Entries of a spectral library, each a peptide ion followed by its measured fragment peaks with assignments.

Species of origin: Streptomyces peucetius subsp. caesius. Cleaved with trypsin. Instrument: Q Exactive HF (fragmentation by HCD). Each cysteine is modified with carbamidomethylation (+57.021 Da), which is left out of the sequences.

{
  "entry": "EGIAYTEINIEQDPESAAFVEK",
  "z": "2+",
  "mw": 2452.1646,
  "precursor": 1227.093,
  "peak_mz": [187.071,207.113,227.103,231.097,235.108,242.151,254.150,258.145,265.118,276.156,282.145,300.156,301.518,314.135,318.146,325.187,336.155,353.182,357.176,371.193,375.223,376.146,394.163,418.198,421.177,447.190,456.207,458.231,465.200,488.248,489.239,506.263,516.247,522.294,534.257,583.273,593.329,599.285,600.270,603.277,617.289,664.368,702.349,728.326,746.336,751.399,764.343,831.397,859.418,977.495,1086.546,1092.522,1104.556,1203.559,1220.579,1331.602,1349.626,1462.707,1559.719,1576.752,1689.828,1818.891,1819.859,1919.923],
  "relInt": [11,8,7,10,9,7,14,16,7,15,20,20,6,6,8,9,7,27,6,14,16,8,7,7,8,7,8,7,7,6,9,12,14,28,6,7,26,15,8,11,16,12,10,11,17,16,12,8,7,100,6,24,7,14,15,11,38,17,7,35,20,11,7,11],
  "ann": ["b2","internal-AY-CO","internal-PE","internal-TE","internal-AY","internal-GIA","","y2-H2O","internal-YT","y2","b3-H2O","b3","","internal-PES","internal-AYT-H2O","","internal-AYT","b4-H2O","internal-EIN","b4","y3","","internal-YTE","","","","internal-PESAA","","internal-AYTE","","","a5","b5-H2O","y4","b5","","y5","","","internal-PESAAF","b6-H2O","y6","","","b7-H2O","y7","b7","","b8-H2O","y9","b10-H2O","y10","b10","y11-NH3","y11","y12-H2O","y12","y13","y14-NH3","y14","y15","y16","","y17"]
}
Confidence: confident, 99%

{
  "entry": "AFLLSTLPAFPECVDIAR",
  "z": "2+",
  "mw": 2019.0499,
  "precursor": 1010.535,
  "peak_mz": [141.618,141.632,141.730,169.098,175.120,191.118,199.180,219.113,227.176,233.165,246.156,261.161,266.150,268.167,284.161,287.175,301.511,314.209,316.165,328.186,332.197,337.187,355.200,359.241,374.246,379.235,389.183,397.245,400.259,401.215,415.234,417.288,445.281,457.246,467.230,474.268,484.253,485.247,502.266,513.344,520.275,526.309,528.319,530.372,558.365,570.337,597.343,601.229,615.352,633.362,728.433,733.362,959.462,1106.534,1177.574,1183.628,1253.681,1257.596,1274.621,1387.706,1488.750,1489.723,1539.756,1575.779],
  "relInt": [4,2,3,3,5,6,2,17,3,2,2,4,2,3,5,5,4,1,2,1,33,1,3,15,2,2,3,2,4,1,5,6,15,2,1,3,6,1,6,2,2,1,5,1,2,2,7,2,5,2,1,5,15,5,3,2,4,2,100,6,5,3,2,8],
  "ann": ["","","","internal-PA","y1","a2","internal-LL-CO","b2","internal-LL","internal-FL-CO","y2","internal-FL","","","","","","internal-LLS","internal-PAF","internal-VDI","b3","","","y3","internal-FLL","","","","","","","a4","b4","y4-NH3","","y4","","","","","","","","","","","","internal-PECVD","b6-H2O","b6","b7-H2O","y6","y8","y9","y10","","","y11-NH3","y11","y12","y13","","","y14"]
}
Confidence: confident, 99%

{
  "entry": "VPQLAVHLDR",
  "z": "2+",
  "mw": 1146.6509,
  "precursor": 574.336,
  "peak_mz": [84.045,84.081,86.097,98.060,101.072,110.072,115.087,120.081,129.102,130.086,136.076,141.103,143.118,147.113,155.082,157.134,158.093,159.092,169.097,169.134,175.119,183.150,185.129,193.097,197.128,198.123,224.189,224.215,226.119,226.155,233.130,237.122,240.133,254.151,258.147,261.122,284.173,290.145,325.188,332.162,339.203,403.229,410.239,438.271,467.267,467.760,481.319,507.281,509.305,524.799,525.214,540.290,543.288,585.361,639.357,710.393,750.377,776.322,777.421,821.434,823.480,934.510,951.545,1048.600],
  "relInt": [25,27,54,7,31,29,24,45,42,14,30,12,8,13,8,12,7,8,11,37,70,6,7,8,22,23,8,15,79,7,8,7,9,10,8,6,7,7,13,7,35,10,15,7,18,27,7,34,8,81,7,40,9,11,42,75,6,7,9,10,100,10,38,7],
  "ann": ["imm Q-NH3","","imm L/I","","imm Q","imm H","","","","","","","","","","internal-LA-CO","y1-NH3","","","a2","y1","","internal-LA","","b2","internal-PQ-CO","","","internal-PQ","","","","","","","","","y2","b3","","internal-PQL","y3","internal-PQLA","b4","y8-H2O(2+)","y8-NH3(2+)","","","b5","y9(2+)","","y4","","","y5","y6","","","","","y7","y8-NH3","y8","y9"]
}
Confidence: confident, 99%

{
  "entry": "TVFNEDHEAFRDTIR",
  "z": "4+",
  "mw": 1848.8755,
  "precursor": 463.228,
  "peak_mz": [128.107,129.103,130.087,143.118,147.113,155.118,157.134,171.113,173.129,175.120,185.055,185.129,195.040,199.180,201.124,202.083,212.103,213.051,217.098,219.150,224.714,224.741,229.119,230.077,245.093,247.144,260.198,262.119,277.155,294.182,299.209,301.510,304.165,317.218,325.186,334.729,349.235,389.253,429.251,432.267,438.273,439.745,446.278,457.887,483.771,487.752,492.779,504.271,545.270,564.284,570.823,572.796,598.366,601.813,630.311,686.328,694.832,695.324,697.462,699.821,743.344,751.856,757.339,984.544],
  "relInt": [6,100,8,6,12,3,12,3,47,13,8,6,3,4,7,3,3,4,6,25,4,3,3,3,4,7,4,4,5,38,4,3,4,4,8,3,9,8,3,3,5,7,3,3,3,10,21,6,9,3,9,21,3,10,6,5,8,3,14,3,4,9,5,12],
  "ann": ["","","","","","","","","a2","y1","","","","","b2","","","","","","","","","","","","","","","","","","","","","","","y3","","","","y7(2+)","","","","","","y4","","y9-NH3(2+)","","y9(2+)","","","y10(2+)","y11-NH3(2+)","y11(2+)","","","","y12-NH3(2+)","y12(2+)","",""]
}
Confidence: confident, 99%